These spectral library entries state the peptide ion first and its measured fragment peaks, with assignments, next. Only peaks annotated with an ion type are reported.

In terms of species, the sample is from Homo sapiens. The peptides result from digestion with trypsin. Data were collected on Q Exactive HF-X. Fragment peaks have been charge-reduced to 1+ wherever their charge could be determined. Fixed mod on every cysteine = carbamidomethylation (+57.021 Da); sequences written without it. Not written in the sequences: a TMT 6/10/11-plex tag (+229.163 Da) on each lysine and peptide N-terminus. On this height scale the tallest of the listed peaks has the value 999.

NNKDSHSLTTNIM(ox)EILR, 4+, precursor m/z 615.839
110.0711 660 immonium H
175.1188 403 y1
230.1699 729 whole tag
401.2864 140 y3
530.3287 201 y4
613.3662 263 y5-CH4SO
677.3658 189 y5
726.4489 149 y6-CH4SO
840.4941 171 y7-CH4SO
930.5398 966 b4
941.5395 158 y8-CH4SO
1017.5721 999 b5
1042.5879 164 y9-CH4SO
1126.6351 819 a6
1136.6201 110 b6-H2O
1154.6311 673 b6
1213.6672 401 a7
1223.6520 767 b7-H2O
1241.6628 972 b7
1336.7343 185 b8-H2O
1437.7837 330 b9-H2O
1455.7965 136 b9
1538.8306 122 b10-H2O
1670.8809 201 b11
2460.3394 176 precursor
Confidence in the match: 0.99

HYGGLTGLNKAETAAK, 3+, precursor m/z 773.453
110.0712 24 immonium H
230.1700 286 whole tag
339.2336 38 a1
367.2289 129 b1
376.2756 74 y1
447.3123 34 y2
502.2972 17 a2
518.3509 18 y3
530.2925 54 b2
619.3981 47 y4
644.3370 16 b4
748.4411 34 y5
757.4191 22 b5
819.4776 40 y6
1290.7783 41 y8
1460.8842 34 y10
1471.8801 21 a10
1499.8762 32 b10
1561.9327 27 y11
1570.9139 30 b11
1699.9539 49 b12
1732.0377 20 y13
1789.0577 112 y14
1952.1241 179 y15
2318.3445 999 precursor
Confidence in the match: 0.99

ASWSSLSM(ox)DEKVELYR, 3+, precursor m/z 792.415
136.0757 130 immonium Y
175.1189 528 y1
230.1702 790 whole tag
273.2123 237 a1
301.2072 332 b1
321.1557 154 y2-NH3
388.2392 270 b2
451.2662 273 y3
574.3147 136 b3
661.3510 189 b4
730.3721 144 b5-H2O
748.3835 348 b5
948.4976 161 b7
1036.6351 295 y6
1146.5627 230 b9-CH4SO
1165.6779 999 y7
1280.7029 154 y8
1363.7415 136 y9-CH4SO
1450.7744 257 y10-CH4SO
1632.8643 171 b11-CH4SO
1650.8914 133 y12-CH4SO
1737.9221 225 y13-CH4SO
1860.9742 419 b13-CH4SO
1923.9987 147 y14-CH4SO
1974.0601 136 b14-CH4SO
2011.0337 318 y15-CH4SO
2375.2354 645 precursor
Confidence in the match: 0.99

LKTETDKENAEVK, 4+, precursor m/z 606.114
230.1700 91 whole tag
343.2537 11 b1
376.2753 43 y1
475.3437 32 y2
604.3875 22 y3
675.4233 17 y4
789.4662 19 y5
902.6072 11 a4
930.6022 27 b4
1146.6772 74 b6
1275.7675 66 y7
1491.8447 20 y9
1604.9802 13 a8
1632.9785 25 b8
1721.9294 12 y11
1747.0199 44 b9
1919.1042 24 a11
1947.1010 89 b11
2046.1663 20 b12
2079.1897 20 y12
2421.4368 999 precursor
Confidence in the match: 0.99

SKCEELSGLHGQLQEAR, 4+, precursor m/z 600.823
110.0713 999 immonium H
158.0925 130 y1-NH3
175.1190 334 y1
201.0869 126 int. EA
230.1703 907 whole tag
246.1562 201 y2
616.3423 114 y5
801.4211 388 y7
938.4806 110 y8
963.5343 159 b4
1064.5851 181 a5
1092.5762 469 b5
1200.6359 203 precursor²⁺
1205.6614 215 b6
1292.6940 301 b7
1331.7046 155 b8-H2O
1349.7148 633 b8
1462.7994 148 b9
Confidence in the match: 0.99